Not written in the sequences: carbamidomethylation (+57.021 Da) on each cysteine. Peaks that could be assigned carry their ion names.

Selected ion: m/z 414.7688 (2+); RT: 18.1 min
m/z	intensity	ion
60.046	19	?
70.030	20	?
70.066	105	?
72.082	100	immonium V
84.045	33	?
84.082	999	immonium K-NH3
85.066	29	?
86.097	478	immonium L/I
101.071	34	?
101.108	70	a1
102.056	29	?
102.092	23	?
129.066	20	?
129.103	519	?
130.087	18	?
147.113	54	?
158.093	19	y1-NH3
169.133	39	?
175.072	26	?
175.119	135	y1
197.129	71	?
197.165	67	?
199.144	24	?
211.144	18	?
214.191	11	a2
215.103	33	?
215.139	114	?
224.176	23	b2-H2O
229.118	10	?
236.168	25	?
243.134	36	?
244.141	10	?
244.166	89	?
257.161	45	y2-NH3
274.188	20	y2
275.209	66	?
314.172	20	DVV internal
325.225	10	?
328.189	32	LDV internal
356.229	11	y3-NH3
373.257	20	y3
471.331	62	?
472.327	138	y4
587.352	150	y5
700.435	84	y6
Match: KLDVVVR
How sure: secure
Mods: none
Formula: C37H69N11O10
Calculated monoisotopic mass: 827.5229 Da
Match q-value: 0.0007
Protein: Neurabin-2 (PPP1R9B, Q96SB3)
Order not fixed by the main ion series: none

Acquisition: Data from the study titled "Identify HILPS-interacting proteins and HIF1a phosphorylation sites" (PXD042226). The sample comes from Homo sapiens. The sample: material: in vitro kinase reaction (recombinant GST-HIF1a); treatment: kinase: PLK1 T210D (active). The digest was prepared with trypsin. Precursors were fragmented using HCD; instrument: Q Exactive.